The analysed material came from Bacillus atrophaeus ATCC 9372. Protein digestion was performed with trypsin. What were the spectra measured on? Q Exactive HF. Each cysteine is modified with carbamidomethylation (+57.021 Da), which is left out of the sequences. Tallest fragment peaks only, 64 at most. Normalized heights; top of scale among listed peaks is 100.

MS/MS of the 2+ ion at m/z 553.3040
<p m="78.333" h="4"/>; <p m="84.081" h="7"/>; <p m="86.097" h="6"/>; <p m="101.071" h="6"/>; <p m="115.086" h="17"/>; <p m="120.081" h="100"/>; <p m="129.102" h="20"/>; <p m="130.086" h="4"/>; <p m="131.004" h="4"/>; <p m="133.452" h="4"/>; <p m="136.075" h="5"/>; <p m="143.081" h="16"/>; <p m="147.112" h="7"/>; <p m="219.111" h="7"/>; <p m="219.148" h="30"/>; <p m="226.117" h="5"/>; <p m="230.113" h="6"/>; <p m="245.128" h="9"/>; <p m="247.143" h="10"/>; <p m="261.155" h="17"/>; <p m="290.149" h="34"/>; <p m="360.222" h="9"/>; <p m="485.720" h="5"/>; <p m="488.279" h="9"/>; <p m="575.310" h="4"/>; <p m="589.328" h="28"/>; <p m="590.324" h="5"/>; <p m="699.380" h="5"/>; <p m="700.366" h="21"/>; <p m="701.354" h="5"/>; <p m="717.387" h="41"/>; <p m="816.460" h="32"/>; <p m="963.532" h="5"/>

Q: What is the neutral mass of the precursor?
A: M = (m/z − 1.00728) × 2 = 1104.593 Da.

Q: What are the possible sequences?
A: AAFVQTQVNK (secure)

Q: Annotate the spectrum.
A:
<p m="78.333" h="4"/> unassigned; <p m="84.081" h="7"/> immonium K-NH3; <p m="86.097" h="6"/> unassigned; <p m="101.071" h="6"/> immonium Q; <p m="115.086" h="17"/> a2; <p m="120.081" h="100"/> immonium F; <p m="129.102" h="20"/> y1-H2O; <p m="130.086" h="4"/> y1-NH3; <p m="131.004" h="4"/> unassigned; <p m="133.452" h="4"/> unassigned; <p m="136.075" h="5"/> unassigned; <p m="143.081" h="16"/> b2; <p m="147.112" h="7"/> y1; <p m="219.111" h="7"/> internal AF; <p m="219.148" h="30"/> internal FV-CO; <p m="226.117" h="5"/> unassigned; <p m="230.113" h="6"/> internal QT; <p m="245.128" h="9"/> unassigned; <p m="247.143" h="10"/> internal FV; <p m="261.155" h="17"/> y2; <p m="290.149" h="34"/> b3; <p m="360.222" h="9"/> y3; <p m="485.720" h="5"/> unassigned; <p m="488.279" h="9"/> y4; <p m="575.310" h="4"/> unassigned; <p m="589.328" h="28"/> y5; <p m="590.324" h="5"/> unassigned; <p m="699.380" h="5"/> y6-H2O; <p m="700.366" h="21"/> y6-NH3; <p m="701.354" h="5"/> unassigned; <p m="717.387" h="41"/> y6; <p m="816.460" h="32"/> y7; <p m="963.532" h="5"/> y8

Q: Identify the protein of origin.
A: Acylaminoacyl-peptidase (BATR1942_13940, A0ABM5M0R1), residues 28 to 37.

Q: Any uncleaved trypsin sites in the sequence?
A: Missed cleavages: none.

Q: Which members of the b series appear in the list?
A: b2 and b3.

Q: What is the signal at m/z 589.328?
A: The peak at m/z 589.328 belongs to y5, i.e. the last 5 residues (TQVNK), charge 1+.